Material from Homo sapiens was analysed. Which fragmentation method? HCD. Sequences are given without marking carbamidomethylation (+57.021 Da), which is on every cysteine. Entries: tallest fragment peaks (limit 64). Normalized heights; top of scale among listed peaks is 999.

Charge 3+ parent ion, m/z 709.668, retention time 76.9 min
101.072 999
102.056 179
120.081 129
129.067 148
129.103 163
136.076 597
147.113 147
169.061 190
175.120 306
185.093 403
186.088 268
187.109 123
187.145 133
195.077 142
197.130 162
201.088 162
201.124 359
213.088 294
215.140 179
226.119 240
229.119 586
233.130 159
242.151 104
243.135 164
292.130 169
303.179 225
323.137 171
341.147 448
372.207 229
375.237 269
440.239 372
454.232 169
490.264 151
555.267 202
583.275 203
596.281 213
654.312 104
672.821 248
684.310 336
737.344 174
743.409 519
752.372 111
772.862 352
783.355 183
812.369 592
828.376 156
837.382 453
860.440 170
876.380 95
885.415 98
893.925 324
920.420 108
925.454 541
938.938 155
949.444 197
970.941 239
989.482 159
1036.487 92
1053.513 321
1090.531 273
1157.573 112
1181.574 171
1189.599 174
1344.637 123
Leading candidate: DPQLEAEYQQLQEDHQR
Reliability: 99%
Mods: none
Calculated mass: 2125.9665 Da
Explained intensity: 65%
Cleavages seen: 15 of 16
Species: Homo sapiens
Order taken from the database: D1-P2
Fragment annotation: y1 (175.120); y2 (303.179); y3 (440.239); y4 (555.267); y5 (684.310); y6 (812.369); y7 (925.454); y8 (1053.513); y9 (1181.574); y10 (1344.637); y10++ (672.821); y11++ (737.344); y12++ (772.862); y13++ (837.382); y14++ (893.925); b2 (213.088); b3 (341.147); b4 (454.232); b5 (583.275); b6 (654.312); b7 (783.355); y8-NH3 (1036.487); y13-H2O++ (828.376); y14-NH3++ (885.415); y15-NH3++ (949.444); b2-H2O (195.077); b3-H2O (323.137); a2 (185.093); int. EA (201.088); int. LE-CO (215.140); int. PQ (226.119); int. QL (242.151); int. LE (243.135); int. YQ (292.130); imm. Q (101.072); imm. E (102.056); imm. Y (136.076)